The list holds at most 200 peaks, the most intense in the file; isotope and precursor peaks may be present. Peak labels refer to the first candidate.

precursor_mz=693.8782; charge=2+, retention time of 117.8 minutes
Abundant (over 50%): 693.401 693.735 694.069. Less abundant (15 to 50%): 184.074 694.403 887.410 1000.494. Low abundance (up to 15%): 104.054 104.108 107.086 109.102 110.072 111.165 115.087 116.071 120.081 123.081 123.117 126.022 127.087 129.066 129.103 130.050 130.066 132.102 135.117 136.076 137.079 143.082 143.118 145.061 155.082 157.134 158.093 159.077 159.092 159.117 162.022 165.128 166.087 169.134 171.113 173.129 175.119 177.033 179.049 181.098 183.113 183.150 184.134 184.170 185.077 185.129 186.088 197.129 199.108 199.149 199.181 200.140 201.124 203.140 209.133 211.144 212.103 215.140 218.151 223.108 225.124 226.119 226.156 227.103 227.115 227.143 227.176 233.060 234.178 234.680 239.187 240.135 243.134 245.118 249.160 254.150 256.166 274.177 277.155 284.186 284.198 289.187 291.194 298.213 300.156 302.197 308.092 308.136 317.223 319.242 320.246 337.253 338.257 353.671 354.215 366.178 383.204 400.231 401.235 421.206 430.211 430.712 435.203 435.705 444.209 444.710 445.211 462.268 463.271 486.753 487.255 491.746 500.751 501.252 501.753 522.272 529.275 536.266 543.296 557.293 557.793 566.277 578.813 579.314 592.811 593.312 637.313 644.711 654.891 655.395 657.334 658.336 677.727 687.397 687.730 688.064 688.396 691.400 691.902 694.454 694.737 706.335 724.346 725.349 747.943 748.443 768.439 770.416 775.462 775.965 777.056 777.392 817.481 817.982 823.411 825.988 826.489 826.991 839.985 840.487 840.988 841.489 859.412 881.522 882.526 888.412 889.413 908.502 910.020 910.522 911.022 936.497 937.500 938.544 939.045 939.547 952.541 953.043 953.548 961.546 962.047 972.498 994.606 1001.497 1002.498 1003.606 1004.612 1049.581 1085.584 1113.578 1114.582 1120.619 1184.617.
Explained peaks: 132.102 = y(1), 203.140 = y(2), 274.177 = y(3), 566.277 = b(4), 637.313 = b(5), 724.346 = b(6), 887.410 = b(7), 444.209 = b(7)++, 1000.494 = b(8), 500.751 = b(8)++, 1113.578 = b(9), 557.293 = b(9)++, 1184.617 = b(10), 592.811 = b(10)++, 185.129 = y(2)-H2O, 256.166 = y(3)-H2O, 706.335 = b(6)-H2O, 353.671 = b(6)-H2O++, 823.411 = b(7)-CH4SO, 435.203 = b(7)-H2O++, 936.497 = b(8)-CH4SO, 491.746 = b(8)-H2O++, 1049.581 = b(9)-CH4SO, 1120.619 = b(10)-CH4SO, 859.412 = a(7), 972.498 = a(8), 1085.584 = a(9), 298.213 = int(LLA), 421.206 = int(YVAS), 104.054 = imm M, 136.076 = imm Y, 137.079 = imm Y iso1, 435.705 = b(7)-H2O++ iso1, 444.710 = b(7)++ iso1, 445.211 = b(7)++ iso2, 501.252 = b(8)++ iso1, 501.753 = b(8)++ iso2, 557.793 = b(9)++ iso1, 593.312 = b(10)++ iso1, 725.349 = b(6) iso1, 888.412 = b(7) iso1, 889.413 = b(7) iso2, 937.500 = b(8)-CH4SO iso1, 1001.497 = b(8) iso1, 1002.498 = b(8) iso2, 1114.582 = b(9) iso1
Ranked matches:
1) M(ox)RYVASYLLAAL, probability 99%
Theoretical neutral mass: 1385.7377 Da
Share of listed intensity explained: 23%
Bonds covered: 8 of 11
Observed mass: 1385.742 Da
Residues whose order the peaks leave open: M1-V4

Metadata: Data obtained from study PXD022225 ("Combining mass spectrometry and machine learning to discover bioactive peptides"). The sample derives from Mus musculus. The sample: material: liver; strain: C57BL/KS; genotype: Lepr db/+; health: lean control; time: age 15 weeks. Digestion enzyme: none used. Fragmented by HCD.